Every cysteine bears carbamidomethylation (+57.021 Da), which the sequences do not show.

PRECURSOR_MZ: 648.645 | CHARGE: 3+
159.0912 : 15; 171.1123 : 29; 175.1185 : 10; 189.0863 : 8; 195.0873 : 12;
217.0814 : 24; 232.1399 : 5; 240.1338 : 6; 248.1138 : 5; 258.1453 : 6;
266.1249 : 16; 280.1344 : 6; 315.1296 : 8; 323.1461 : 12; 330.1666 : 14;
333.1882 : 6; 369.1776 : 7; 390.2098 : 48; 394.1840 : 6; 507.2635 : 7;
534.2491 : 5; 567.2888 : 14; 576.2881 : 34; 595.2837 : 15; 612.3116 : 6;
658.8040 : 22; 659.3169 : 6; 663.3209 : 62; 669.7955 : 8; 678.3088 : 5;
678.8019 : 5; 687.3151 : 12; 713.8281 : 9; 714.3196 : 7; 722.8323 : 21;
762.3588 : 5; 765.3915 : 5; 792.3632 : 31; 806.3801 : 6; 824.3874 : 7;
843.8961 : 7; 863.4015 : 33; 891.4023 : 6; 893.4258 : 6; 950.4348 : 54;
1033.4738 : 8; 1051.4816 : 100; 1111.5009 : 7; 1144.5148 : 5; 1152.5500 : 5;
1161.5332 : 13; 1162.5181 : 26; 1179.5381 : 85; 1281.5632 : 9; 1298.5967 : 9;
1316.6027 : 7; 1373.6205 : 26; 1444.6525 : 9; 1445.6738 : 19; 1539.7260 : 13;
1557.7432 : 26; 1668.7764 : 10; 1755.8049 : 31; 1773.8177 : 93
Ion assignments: 175.12 is y1 +R, 232.14 is y2 +G, 333.19 is y3 +T, 390.21 is y4 +G, 576.29 is y5 +W, 663.32 is y6 +S, 792.36 is y7 +E, 863.40 is y8 +A, 950.43 is y9 +S, 1051.48 is y10 +T, 1179.54 is y11 +Q, 1316.60 is y12 +H, 658.80 is y12²⁺, 1373.62 is y13 +G, 687.32 is y13²⁺, 1444.65 is y14 +A, 722.83 is y14²⁺, 1557.74 is y15 +L, 843.90 is y16²⁺ +E, 1773.82 is y17 +S, 171.11 is b2 +AV, 258.15 is b3 +S, 765.39 is b8, 806.38 is b16²⁺, 280.13 is y5-NH3²⁺, 1033.47 is y10-H2O, 1161.53 is y11-H2O, 1162.52 is y11-NH3, 1298.60 is y12-H2O, 678.31 is y13-H2O²⁺, 678.80 is y13-NH3²⁺, 713.83 is y14-H2O²⁺, 714.32 is y14-NH3²⁺, 1539.73 is y15-H2O, 1668.78 is y16-H2O, 1755.80 is y17-H2O, 240.13 is b3-H2O, 369.18 is b4-H2O, 189.09 is TS internal, 195.09 is GH internal, 217.08 is SE internal, 266.12 is HQ internal, 323.15 is GHQ internal, 330.17 is SEL internal, 394.18 is AGHQ internal, 159.09 is immonium W
Proposed sequence: AVSELAGHQTSAESWGTGR, 0.99
Modified residues: none
Molecular formula: C81H126N26O30
Calculated monoisotopic mass: 1942.9133 Da
Bond coverage: 17 of 18
Protein match: Large ribosomal subunit protein uL4 (Rpl4, Q9D8E6)
Peptide ends: one end was not made by the enzyme
Residues the ladder does not order: A1-V2

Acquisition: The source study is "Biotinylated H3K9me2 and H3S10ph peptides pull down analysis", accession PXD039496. Species of origin: Mus musculus. Mouse spermatogonial stem cells were differentiated in vitro for 48 h by co-culture with testicular somatic cells, and lysates were used for pull-down with biotinylated histone H3 peptides. Unmodified H3, H3K9me2 and H3S10ph peptide baits (three replicates each) were compared to identify modification-specific binding proteins. Digest: trypsin. The measurements were made on Orbitrap Fusion Lumos. These are deconvoluted peaks, so an ion of higher charge, the precursor included, can appear at its 1+ m/z.